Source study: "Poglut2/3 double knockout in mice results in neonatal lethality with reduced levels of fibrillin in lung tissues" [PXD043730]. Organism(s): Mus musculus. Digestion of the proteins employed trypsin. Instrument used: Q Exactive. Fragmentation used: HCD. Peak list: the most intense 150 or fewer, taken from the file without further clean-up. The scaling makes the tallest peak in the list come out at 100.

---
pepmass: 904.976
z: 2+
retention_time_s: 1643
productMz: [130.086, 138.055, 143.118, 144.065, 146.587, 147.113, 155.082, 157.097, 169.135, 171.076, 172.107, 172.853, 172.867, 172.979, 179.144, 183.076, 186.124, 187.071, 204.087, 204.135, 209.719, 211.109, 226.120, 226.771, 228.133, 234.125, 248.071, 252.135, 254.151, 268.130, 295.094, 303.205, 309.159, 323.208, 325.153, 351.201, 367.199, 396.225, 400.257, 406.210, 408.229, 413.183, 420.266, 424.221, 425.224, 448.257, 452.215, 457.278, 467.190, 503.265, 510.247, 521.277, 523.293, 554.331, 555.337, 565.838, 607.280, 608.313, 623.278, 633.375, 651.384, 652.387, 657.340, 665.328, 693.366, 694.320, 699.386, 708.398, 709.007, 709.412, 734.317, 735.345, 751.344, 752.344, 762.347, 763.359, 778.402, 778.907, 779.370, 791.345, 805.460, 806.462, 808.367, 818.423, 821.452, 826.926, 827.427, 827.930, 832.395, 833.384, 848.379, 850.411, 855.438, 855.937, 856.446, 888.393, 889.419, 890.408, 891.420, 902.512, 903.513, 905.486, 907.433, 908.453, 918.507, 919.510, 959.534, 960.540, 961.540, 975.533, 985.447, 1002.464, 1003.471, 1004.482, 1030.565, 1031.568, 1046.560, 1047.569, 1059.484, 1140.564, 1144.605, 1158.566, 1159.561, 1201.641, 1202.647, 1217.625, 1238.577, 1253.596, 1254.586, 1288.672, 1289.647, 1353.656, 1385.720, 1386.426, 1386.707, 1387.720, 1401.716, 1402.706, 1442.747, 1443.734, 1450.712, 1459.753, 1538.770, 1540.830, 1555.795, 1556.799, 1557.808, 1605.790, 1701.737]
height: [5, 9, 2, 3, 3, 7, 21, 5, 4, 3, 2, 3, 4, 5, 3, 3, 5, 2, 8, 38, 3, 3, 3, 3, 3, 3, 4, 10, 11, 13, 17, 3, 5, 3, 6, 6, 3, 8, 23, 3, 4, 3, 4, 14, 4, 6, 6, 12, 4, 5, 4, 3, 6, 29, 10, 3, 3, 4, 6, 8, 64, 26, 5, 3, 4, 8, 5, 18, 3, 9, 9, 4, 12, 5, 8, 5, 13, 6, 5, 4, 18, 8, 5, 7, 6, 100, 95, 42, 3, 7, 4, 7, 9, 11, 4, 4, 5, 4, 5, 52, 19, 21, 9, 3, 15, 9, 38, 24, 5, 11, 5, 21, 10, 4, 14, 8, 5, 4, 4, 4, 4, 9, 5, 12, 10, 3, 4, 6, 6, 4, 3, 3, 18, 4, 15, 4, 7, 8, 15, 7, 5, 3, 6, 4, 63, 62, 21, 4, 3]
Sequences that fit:
1. VGPP(ox)GPSGNAGPPGPPGPVGK | 75%
2. none of these | 25%
Fragment matches: 826.926 is y19^2 | 827.427 is y19^2 M+1 | 651.384 is y7 | 1555.795 is y18 | 1556.799 is y18 M+1 | 902.512 is y10 | 827.930 is y19^2 M+2 | 204.135 is y2 | 959.534 is y11 | 554.331 is y6 | 652.387 is y7 M+1 | 960.540 is y11 M+1 | 400.257 is y4 | 1557.808 is y18 M+2 | 155.082 is int. GP | 903.513 is y10 M+1 | 805.460 is y9 | 708.398 is y8 | 1385.720 is y16 | 1442.747 is y17 | 1030.565 is y12 | 424.221 is b5 | 268.130 is int. GPP(ox) | 778.402 is y18^2 | 457.278 is y5 | 1201.641 is y14 | 254.151 is b3 | 855.937 is y20^2 M+1 | 555.337 is y6 M+1 | 252.135 is int. GPP | 1202.647 is y14 M+1 | 907.433 is b11 | 1158.566 is b14 | 855.438 is y20^2 | 1031.568 is y12 M+1 | 396.225 is a5 | 806.462 is y9 M+1 | 762.347 is b9-NH3 | 833.384 is b10-NH3 | 147.113 is y1 | 850.411 is b10 | 818.423 is y19-NH3^2 | 351.201 is int. PGPV | 778.907 is y18^2 M+1 | 448.257 is int. PPGPV | 325.153 is int. GPP(ox)G | 452.215 is int. PP(ox)GPS | 1538.770 is y18-NH3 | 503.265 is b6-H2O | 961.540 is y11 M+2 | 186.124 is y2-H2O | 157.097 is b2 | 309.159 is int. GPPG | 889.419 is b11-H2O | 779.370 is b9 | 1159.561 is b14 M+1 | 130.086 is y1-NH3 | 890.408 is b11-NH3 | 1605.790 is b19 | 856.446 is y20^2 M+2 | 1238.577 is b15-NH3 | 1288.672 is y15 | 608.313 is b7 | 1144.605 is y13 | 693.366 is y16^2 | 425.224 is b5 M+1 | 303.205 is y3 | 171.076 is int. P(ox)G | 367.199 is b4 | 406.210 is b5-H2O | 832.395 is b10-H2O | 665.328 is b8 | 211.109 is int. PP(ox) | 521.277 is b6 | 226.120 is int. AGP